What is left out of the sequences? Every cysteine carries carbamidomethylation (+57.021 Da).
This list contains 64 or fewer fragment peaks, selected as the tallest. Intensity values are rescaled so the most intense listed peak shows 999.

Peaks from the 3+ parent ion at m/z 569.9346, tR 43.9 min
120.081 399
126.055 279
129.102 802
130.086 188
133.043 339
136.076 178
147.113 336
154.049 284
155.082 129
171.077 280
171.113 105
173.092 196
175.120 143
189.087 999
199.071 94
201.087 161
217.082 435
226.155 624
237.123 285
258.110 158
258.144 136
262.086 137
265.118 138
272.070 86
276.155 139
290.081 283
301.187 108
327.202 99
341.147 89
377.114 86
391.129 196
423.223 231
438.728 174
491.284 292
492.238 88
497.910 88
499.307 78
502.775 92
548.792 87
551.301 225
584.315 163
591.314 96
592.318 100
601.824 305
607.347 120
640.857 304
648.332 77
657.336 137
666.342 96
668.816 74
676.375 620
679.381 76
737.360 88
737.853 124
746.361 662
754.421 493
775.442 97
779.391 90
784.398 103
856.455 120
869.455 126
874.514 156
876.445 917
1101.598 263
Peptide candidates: {"SECETPKPGDAIFEK": "high, 99%"}
Molecular formula: C73H114N18O27S | Calculated mass: 1706.7822 Da | Intensity explained: 63% | Observed mass: 1706.782 Da | Stretches of unproven order: S1-E2, G9-D10, A11-I12
Fragment annotation:
m/z 120.081: immonium F
m/z 129.102: y1-18
m/z 130.086: y1-17
m/z 133.043: immonium C(cam)
m/z 147.113: y1
m/z 155.082: int. PG
m/z 189.087: a2
m/z 199.071: b2-18
m/z 217.082: b2
m/z 226.155: int. PK
m/z 258.144: y2-18
m/z 262.086: int. EC-28
m/z 272.070: int. EC-18
m/z 276.155: y2
m/z 290.081: int. EC
m/z 327.202: int. TPK
m/z 341.147: int. PGDA
m/z 377.114: b3
m/z 391.129: int. CET
m/z 423.223: y3
m/z 438.728: y8^2
m/z 497.910: y13^3
m/z 502.775: y9^2
m/z 551.301: y10^2
m/z 601.824: y11^2
m/z 607.347: y5
m/z 657.336: y12-18^2
m/z 666.342: y12^2
m/z 737.360: y13-18^2
m/z 737.853: y13-17^2
m/z 746.361: y13^2
m/z 779.391: y7
m/z 876.445: y8
m/z 1101.598: y10

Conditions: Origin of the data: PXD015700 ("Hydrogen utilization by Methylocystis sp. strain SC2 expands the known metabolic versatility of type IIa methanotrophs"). The material is from Methylocystis hydrogenophila. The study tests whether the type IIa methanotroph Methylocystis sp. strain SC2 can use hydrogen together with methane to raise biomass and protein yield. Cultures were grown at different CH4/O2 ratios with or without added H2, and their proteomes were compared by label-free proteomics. Proteins were digested with trypsin. Run on Q Exactive.